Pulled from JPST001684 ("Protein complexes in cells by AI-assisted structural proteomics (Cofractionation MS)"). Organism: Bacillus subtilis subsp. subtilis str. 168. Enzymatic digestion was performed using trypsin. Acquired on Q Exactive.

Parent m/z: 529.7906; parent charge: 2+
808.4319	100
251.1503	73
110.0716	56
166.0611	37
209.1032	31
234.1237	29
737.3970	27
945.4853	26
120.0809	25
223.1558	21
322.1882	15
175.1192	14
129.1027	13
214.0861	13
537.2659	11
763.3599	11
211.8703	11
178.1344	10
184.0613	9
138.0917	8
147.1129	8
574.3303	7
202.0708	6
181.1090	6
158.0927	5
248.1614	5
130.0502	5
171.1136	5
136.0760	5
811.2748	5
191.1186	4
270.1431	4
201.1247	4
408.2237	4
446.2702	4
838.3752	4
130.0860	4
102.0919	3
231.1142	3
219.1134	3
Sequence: LHAYQTGLR
ID confidence: 0.99
Lower-ranked matches: n/a
Mods: none
Chemical formula: C47H75N15O13
Calculated mass: 1057.5669 Da
Error: -0.2 ppm
Intensity explained: 67%
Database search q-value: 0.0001
What each peak is:
110.0716 → H immonium
136.0760 → Y immonium
158.0927 → y1-NH3
171.1136 → int GL
175.1192 → y1
181.1090 → int HA-CO
209.1032 → int HA
223.1558 → a2
234.1237 → b4-H2O^2+
251.1503 → b2
322.1882 → b3
446.2702 → y4
574.3303 → y5
737.3970 → y6
808.4319 → y7
945.4853 → y8